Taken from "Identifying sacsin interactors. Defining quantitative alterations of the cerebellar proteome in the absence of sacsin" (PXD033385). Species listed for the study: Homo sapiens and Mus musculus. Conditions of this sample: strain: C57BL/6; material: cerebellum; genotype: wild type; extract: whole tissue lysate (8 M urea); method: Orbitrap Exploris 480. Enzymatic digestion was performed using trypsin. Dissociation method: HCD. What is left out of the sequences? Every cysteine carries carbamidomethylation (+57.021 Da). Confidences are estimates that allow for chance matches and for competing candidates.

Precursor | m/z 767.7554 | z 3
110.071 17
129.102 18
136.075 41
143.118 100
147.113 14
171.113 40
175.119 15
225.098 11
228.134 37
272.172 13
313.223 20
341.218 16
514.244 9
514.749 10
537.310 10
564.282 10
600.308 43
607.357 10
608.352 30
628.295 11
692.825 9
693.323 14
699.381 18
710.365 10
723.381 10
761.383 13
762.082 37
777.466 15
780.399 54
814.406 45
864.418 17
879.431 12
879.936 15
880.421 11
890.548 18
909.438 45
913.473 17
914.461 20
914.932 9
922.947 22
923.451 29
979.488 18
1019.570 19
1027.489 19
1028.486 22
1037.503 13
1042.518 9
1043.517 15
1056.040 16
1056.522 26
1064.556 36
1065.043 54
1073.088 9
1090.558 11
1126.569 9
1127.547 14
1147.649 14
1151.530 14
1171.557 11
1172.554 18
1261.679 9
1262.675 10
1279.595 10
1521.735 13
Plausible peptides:
#1 RFLRKPNVAEAGEQFAQLAR (prob. 0.60)
#2 anything else (prob. 0.40)
Observed mass: 2300.244 Da
Fragment matches: 175.119 [y(1)], 762.082 [p-17(3+)], 1019.570 [b(18)-18(2+)], 1064.556 [y(19)-17(2+)], 1073.088 [y(19)(2+)], 1090.558 [y(10)]
Further peaks fit a co-eluting peptide: AVGLISHVLEQNQEGDAAYRK (3+), giving 147.113 [y(1)], 171.113 [b(2)], 228.134 [b(3)], 341.218 [b(4)], 608.352 [y(5)], 723.381 [y(6)], 777.466 [b(8)], 780.399 [y(7)], 890.548 [b(9)], 909.438 [y(8)], 1037.503 [y(9)], 1147.649 [b(11)], 1279.595 [y(11)], 1521.735 [y(13)]